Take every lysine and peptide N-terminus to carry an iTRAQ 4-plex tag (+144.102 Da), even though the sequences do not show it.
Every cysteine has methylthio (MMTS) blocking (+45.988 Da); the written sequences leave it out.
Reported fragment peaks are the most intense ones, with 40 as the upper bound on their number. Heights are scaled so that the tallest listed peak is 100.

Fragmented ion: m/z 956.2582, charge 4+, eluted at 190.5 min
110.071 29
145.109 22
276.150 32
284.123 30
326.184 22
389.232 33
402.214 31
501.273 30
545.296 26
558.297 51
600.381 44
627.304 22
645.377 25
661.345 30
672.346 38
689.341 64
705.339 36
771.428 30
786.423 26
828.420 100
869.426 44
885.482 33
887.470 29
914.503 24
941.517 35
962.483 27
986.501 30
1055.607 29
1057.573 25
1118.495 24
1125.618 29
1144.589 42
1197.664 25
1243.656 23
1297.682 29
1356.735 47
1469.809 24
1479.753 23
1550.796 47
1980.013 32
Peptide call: QEVGMPTVAVGLITEAM[Oxidation]QAEHILVTEQADAVALAR, high
Chemical formula: C162[13C]3H277N44[15N]O54S2
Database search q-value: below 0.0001
Protein match: NADH:flavin oxidoreductase/NADH oxidase (DN052_14770, A0A2W1KKF6)
Residues: 291-325
Measured neutral mass: 3821.004 Da
Peak annotations: 110.071 = immonium H, 145.109 = intact tag, 402.214 = b2, 501.273 = b3, 558.297 = b4, 600.381 = y6, 661.345 = a5, 689.341 = b5, 869.426 = b7-H2O, 914.503 = y9, 986.501 = b8, 1144.589 = y11, 1243.656 = y12, 1356.735 = y13, 1469.809 = y14

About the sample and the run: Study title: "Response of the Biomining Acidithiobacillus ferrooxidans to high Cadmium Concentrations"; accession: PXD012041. Organism: Acidithiobacillus ferrooxidans ATCC 53993. Conditions of this sample: strain: ATCC 53993; material: cells; itraq mix: control (114), adapted to 100 mM CdSO4 (115), 60 min shock in 75 mM CdSO4 (116). Protein digestion was performed with trypsin. MS instrument: TripleTOF 5600.